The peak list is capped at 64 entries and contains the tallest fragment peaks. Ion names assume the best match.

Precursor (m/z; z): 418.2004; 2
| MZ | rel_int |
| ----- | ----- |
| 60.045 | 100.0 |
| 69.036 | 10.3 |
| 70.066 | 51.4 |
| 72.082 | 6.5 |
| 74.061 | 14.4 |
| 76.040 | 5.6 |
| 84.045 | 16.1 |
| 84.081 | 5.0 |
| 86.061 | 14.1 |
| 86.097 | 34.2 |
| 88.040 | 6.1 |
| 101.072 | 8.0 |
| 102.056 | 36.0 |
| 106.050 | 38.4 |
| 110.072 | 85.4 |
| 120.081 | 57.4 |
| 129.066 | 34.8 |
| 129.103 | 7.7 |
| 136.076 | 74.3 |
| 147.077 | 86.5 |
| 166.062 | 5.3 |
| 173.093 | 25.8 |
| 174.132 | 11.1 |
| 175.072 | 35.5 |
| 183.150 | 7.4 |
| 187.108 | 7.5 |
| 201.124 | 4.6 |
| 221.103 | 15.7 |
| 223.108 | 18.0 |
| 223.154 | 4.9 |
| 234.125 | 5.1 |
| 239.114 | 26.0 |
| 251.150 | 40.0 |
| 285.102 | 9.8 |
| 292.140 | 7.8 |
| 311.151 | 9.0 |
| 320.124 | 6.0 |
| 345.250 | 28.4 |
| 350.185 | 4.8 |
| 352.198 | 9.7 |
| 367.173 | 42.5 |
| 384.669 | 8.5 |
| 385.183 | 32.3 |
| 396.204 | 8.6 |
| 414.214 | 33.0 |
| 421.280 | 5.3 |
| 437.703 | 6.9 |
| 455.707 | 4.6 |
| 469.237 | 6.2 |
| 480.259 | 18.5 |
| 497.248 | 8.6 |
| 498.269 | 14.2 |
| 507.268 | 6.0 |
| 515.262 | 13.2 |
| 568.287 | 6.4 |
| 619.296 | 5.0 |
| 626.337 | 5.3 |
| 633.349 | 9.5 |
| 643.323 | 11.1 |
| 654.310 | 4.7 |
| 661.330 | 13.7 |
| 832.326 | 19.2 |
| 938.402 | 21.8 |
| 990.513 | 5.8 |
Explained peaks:
| m/z | ion |
|---|---|
| 76.040 | y1 +G |
| 147.077 | y2 +A |
| 385.183 | y4 +HT |
| 498.269 | y5 +L |
| 661.330 | y6 +Y |
| 175.072 | b2 +SS |
| 129.066 | y2-H2O |
| 367.173 | y4-H2O |
| 480.259 | y5-H2O |
| 643.323 | y6-H2O |
| 320.124 | b3-H2O |
| 60.045 | a1 |
| 173.093 | internal TA |
| 221.103 | internal HT-H2O |
| 223.154 | internal LH-CO |
| 239.114 | internal HT |
| 251.150 | internal LH |
| 352.198 | internal LHT |
| 414.214 | internal YLH |
| 515.262 | internal YLHT |
| 74.061 | Imm-T |
| 86.097 | Imm-L/I |
| 110.072 | Imm-H |
| 136.076 | Imm-Y |
Likeliest peptide: SSYLHTAG
Estimated confidence: 99%
Modified residues: none | Elemental formula: C36H54N10O13 | Calculated mass: 834.3872 Da | Bonds covered: 5 of 7 | Protein match: Collagen alpha-1(XVII) chain (COL17A1, Q9UMD9) | Position in protein: 1202-1209 | Organism: Homo sapiens | Measured neutral mass: 834.386 Da | Order taken from the database: H5-T6

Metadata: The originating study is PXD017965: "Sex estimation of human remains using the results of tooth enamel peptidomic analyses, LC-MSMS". The sample under study is from Homo sapiens. Experimental condition: material: tooth enamel (archaeological remains). The experiment did not involve protease digestion of the sample. The mass spectrometer used for acquisition was Q Exactive.